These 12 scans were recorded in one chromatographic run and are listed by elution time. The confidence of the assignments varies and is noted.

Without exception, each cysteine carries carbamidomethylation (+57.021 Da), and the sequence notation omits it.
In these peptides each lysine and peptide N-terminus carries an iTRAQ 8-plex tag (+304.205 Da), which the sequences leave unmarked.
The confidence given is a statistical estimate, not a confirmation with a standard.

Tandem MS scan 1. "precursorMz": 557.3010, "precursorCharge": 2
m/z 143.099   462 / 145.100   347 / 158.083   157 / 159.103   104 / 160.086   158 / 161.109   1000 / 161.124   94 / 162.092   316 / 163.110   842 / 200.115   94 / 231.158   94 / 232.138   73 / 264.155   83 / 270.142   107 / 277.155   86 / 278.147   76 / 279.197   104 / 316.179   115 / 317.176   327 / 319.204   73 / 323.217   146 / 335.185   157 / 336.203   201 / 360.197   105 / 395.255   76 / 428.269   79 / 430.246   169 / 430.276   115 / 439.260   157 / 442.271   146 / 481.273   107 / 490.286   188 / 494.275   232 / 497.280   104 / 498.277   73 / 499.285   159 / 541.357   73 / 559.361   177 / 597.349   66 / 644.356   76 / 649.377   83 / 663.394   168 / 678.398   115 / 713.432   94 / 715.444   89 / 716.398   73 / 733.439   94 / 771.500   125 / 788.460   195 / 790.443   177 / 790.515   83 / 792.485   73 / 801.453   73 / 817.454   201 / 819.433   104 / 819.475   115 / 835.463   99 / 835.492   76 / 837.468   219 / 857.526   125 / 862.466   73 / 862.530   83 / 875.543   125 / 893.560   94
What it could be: unidentified
Observed mass: 1112.587 Da

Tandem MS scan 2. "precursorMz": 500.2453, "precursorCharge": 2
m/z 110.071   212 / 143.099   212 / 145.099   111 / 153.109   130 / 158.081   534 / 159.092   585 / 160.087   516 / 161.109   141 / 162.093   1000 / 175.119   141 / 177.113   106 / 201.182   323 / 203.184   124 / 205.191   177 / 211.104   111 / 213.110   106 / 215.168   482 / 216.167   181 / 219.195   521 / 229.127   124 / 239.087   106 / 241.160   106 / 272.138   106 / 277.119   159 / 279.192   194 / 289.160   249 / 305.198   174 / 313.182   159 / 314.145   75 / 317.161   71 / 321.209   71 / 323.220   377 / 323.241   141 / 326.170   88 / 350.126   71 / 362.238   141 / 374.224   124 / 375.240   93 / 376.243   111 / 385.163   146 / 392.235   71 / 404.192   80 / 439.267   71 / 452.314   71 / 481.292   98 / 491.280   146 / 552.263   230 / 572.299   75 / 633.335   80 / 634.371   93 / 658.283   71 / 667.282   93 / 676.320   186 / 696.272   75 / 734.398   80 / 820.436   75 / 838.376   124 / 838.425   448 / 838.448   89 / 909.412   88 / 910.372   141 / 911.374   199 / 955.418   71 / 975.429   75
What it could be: unknown
Observed mass: 998.476 Da

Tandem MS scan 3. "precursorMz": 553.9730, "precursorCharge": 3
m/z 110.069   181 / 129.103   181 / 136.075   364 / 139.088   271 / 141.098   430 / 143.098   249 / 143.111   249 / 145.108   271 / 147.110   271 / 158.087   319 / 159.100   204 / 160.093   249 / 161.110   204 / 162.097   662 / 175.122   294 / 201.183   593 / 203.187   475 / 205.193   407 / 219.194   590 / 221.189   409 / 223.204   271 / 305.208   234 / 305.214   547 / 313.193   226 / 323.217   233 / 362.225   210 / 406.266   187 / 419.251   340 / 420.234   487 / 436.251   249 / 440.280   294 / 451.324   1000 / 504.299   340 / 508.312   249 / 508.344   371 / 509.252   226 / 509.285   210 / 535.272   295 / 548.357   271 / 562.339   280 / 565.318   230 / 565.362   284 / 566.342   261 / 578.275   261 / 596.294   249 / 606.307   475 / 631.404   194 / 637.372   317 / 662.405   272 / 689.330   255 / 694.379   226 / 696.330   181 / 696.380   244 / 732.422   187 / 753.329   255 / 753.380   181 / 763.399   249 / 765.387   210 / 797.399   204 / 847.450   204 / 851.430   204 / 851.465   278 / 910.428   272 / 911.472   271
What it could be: {"DFETIGQNK": "35%"}
Observed mass: 1658.897 Da
What each peak is:
whole tag 305.214
b1 420.234
y1 451.324
y2 565.362
b4 797.399

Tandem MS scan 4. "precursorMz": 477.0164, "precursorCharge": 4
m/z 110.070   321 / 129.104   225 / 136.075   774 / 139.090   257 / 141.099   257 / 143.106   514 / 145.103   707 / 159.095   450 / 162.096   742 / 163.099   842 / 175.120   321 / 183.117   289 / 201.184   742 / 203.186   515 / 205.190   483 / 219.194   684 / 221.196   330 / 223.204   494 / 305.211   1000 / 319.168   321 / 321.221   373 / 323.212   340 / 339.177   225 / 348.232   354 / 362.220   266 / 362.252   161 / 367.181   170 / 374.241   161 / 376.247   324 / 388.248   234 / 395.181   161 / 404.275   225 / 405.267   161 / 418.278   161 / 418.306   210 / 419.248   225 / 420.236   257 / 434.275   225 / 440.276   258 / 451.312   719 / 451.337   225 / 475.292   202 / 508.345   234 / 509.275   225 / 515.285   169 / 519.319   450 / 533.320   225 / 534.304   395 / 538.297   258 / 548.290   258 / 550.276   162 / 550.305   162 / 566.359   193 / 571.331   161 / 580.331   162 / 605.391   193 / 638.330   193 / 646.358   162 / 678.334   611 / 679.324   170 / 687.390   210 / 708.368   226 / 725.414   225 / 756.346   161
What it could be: not identified
Observed mass: 1904.036 Da

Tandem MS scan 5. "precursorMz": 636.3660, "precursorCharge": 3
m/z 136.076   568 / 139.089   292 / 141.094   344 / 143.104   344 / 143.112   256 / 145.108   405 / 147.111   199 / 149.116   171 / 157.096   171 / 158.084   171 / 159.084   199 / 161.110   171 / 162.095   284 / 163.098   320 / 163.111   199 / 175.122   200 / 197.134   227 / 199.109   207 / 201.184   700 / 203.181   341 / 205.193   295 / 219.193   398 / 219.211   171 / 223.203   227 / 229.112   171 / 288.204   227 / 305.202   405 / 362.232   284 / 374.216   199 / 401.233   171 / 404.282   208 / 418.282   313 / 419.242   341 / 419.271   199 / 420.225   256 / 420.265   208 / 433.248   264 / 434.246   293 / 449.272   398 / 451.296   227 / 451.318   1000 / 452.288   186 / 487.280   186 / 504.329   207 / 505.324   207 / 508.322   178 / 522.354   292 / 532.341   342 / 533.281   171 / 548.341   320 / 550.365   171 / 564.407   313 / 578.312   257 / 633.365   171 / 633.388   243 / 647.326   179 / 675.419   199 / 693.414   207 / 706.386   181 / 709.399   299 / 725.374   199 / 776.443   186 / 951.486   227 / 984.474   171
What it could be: none found
Observed mass: 1906.076 Da

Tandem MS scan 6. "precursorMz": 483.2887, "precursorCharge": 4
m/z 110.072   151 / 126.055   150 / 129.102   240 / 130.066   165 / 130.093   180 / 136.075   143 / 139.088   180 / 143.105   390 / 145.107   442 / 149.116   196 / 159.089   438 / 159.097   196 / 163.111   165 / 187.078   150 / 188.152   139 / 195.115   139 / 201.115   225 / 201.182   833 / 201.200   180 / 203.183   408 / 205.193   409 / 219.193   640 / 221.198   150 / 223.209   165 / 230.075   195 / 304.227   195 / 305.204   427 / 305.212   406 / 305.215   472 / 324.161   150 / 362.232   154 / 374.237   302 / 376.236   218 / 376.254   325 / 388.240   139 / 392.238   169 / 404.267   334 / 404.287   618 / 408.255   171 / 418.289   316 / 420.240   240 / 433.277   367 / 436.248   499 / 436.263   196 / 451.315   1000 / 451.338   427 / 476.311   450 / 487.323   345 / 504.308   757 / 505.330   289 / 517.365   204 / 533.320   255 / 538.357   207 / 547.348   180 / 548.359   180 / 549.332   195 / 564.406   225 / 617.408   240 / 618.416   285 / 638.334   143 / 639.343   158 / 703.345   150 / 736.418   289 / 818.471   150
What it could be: {"LSLEQALPPEPK": "90%"}
PTMs: only the fixed ones
Molecular formula: C74[13C]14H148N20[15N]2O25
Error: -7.2 ppm
Share of listed intensity explained: 15%
Cleavages seen: 5 of 11
Observed mass: 1929.126 Da
Residues whose order the peaks leave open: E4-L7, P8-P11
What each peak is:
whole tag 305.212
b1 418.289
y5^2 436.263
y1 451.315
b2-H2O 487.323
b2 505.330
b3 618.416

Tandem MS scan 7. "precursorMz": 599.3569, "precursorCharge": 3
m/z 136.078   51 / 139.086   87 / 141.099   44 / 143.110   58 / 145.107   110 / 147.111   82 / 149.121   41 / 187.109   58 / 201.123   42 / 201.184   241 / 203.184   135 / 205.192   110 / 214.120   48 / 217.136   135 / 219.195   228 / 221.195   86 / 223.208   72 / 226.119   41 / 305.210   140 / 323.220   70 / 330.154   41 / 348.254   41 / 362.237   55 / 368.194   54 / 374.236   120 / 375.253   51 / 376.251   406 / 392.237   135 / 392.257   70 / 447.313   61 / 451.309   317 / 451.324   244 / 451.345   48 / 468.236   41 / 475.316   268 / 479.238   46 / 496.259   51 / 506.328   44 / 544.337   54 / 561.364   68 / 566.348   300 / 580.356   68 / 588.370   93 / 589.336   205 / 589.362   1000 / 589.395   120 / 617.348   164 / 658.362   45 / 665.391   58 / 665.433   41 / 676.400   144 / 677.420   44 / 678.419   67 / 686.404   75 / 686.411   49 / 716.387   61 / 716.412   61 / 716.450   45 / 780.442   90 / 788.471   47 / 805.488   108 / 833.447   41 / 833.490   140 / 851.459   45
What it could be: {"AVSNINTLLDK": "65%"}
Observed mass: 1795.049 Da
What each peak is:
a1 348.254
b1 376.251
y1 451.324
b2 475.316
b3-H2O 544.337
y2 566.348
b4 676.400

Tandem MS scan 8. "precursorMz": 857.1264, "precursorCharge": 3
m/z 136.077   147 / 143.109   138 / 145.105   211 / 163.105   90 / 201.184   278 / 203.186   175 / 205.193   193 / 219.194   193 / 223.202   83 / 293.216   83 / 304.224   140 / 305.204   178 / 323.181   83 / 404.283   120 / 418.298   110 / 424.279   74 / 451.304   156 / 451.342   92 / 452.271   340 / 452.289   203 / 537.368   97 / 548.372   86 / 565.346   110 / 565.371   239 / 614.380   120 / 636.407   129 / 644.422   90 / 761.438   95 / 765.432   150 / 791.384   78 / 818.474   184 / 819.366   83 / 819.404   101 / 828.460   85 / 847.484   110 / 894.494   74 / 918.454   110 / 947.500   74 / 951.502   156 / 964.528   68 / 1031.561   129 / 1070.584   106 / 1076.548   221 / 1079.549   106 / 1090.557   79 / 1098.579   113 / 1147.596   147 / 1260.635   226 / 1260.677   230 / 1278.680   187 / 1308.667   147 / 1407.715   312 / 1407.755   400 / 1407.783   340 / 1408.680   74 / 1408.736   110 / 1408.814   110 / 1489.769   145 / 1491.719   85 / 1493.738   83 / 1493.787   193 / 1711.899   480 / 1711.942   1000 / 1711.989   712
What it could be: unassigned
Observed mass: 2568.357 Da

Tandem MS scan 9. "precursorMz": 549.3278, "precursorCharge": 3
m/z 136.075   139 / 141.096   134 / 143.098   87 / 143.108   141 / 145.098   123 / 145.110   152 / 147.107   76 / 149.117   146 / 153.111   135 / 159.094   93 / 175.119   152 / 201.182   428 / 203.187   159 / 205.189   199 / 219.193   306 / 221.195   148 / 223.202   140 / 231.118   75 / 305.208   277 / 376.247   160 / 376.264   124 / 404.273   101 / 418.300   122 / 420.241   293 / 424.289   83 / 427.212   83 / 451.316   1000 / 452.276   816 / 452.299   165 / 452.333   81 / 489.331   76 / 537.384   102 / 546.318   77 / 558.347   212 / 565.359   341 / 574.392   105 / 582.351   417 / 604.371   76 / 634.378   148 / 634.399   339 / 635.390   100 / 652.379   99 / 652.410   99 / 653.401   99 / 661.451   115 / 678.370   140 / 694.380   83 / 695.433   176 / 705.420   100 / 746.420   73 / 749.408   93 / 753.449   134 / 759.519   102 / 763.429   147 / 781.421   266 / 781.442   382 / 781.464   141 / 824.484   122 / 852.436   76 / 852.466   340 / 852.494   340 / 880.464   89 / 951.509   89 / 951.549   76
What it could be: {"FLSEAVIMK": "95%"}
PTMs: only the fixed ones
Molecular formula: C62[13C]14H128N16[15N]2O19S
Error: -7.2 ppm
Share of listed intensity explained: 37%
Cleavages seen: 8 of 8
Observed mass: 1644.962 Da
Residues whose order the peaks leave open: none
What each peak is:
whole tag 305.208
a1 424.289
y1 451.316
b1 452.276
b2 565.359
y2 582.351
b3-H2O 634.378
b3 652.379
y3 695.433
b4-H2O 763.429
b4 781.442
b5 852.466
b6 951.549

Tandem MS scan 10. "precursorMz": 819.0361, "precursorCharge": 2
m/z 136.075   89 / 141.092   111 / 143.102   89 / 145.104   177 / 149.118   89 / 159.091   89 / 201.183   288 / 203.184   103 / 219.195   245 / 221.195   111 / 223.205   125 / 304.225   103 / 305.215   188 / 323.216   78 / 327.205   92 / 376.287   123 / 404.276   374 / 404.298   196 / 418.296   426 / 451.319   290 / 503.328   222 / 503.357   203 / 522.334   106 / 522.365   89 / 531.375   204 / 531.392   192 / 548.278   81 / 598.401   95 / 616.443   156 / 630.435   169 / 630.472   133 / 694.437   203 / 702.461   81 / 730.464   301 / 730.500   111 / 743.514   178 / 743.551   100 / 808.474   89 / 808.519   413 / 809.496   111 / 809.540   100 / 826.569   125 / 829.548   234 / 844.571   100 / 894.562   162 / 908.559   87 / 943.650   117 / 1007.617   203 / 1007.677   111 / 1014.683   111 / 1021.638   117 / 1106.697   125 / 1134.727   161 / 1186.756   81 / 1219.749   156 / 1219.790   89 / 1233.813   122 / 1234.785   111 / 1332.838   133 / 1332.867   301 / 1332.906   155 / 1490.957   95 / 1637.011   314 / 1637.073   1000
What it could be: {"LLVITVATAK": "90%"}
PTMs: only the fixed ones
Molecular formula: C62[13C]14H137N17[15N]2O19
Error: -10.5 ppm
Share of listed intensity explained: 29%
Cleavages seen: 8 of 9
Observed mass: 1636.058 Da
Residues whose order the peaks leave open: V3-I4
What each peak is:
b1 418.296
y1 451.319
y2 522.365
b2 531.375
y4 694.437
b5-H2O 826.569
b5 844.571
y6 894.562
b6 943.650
b7 1014.683
y8 1106.697
b9 1186.756
y9 1219.790
parent 1637.073

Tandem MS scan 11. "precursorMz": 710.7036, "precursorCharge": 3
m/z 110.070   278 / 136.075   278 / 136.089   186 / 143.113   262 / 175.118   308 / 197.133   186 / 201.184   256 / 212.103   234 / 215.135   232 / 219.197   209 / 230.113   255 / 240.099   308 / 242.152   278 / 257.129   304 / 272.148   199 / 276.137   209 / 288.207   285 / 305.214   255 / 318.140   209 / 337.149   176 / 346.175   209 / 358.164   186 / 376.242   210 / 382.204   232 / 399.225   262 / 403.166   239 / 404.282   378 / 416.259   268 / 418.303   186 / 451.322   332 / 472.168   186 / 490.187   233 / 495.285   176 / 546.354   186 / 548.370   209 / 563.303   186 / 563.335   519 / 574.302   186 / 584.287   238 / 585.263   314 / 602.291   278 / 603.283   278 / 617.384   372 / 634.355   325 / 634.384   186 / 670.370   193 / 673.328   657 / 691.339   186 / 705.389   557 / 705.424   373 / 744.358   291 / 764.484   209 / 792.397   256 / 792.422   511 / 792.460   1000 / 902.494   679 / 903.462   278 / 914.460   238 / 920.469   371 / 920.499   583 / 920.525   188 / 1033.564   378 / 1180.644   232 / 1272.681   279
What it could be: unknown
Observed mass: 2129.089 Da

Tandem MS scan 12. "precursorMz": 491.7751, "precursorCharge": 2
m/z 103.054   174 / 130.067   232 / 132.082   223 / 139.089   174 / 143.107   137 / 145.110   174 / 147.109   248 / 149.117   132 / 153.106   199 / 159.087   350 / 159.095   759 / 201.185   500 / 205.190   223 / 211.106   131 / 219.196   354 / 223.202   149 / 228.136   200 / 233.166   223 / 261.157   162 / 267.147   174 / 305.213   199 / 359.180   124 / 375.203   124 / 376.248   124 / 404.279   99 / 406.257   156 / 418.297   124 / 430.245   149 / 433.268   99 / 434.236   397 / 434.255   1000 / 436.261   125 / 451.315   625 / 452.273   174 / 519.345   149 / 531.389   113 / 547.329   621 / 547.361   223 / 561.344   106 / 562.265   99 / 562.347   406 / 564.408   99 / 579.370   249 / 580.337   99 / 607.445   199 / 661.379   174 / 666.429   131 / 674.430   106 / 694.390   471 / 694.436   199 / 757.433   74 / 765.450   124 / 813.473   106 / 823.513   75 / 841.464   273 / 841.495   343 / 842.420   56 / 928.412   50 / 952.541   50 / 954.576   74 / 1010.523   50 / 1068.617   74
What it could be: no peptide assigned
Observed mass: 981.536 Da

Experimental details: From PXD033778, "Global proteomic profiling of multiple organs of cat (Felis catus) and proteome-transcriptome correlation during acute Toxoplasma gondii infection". Sample from Felis catus. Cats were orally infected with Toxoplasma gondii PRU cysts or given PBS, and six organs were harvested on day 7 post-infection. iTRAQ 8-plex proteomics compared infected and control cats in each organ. Sample details: time: 7 days post-infection. Proteins were cut into peptides with trypsin. Instrument: TripleTOF 5600.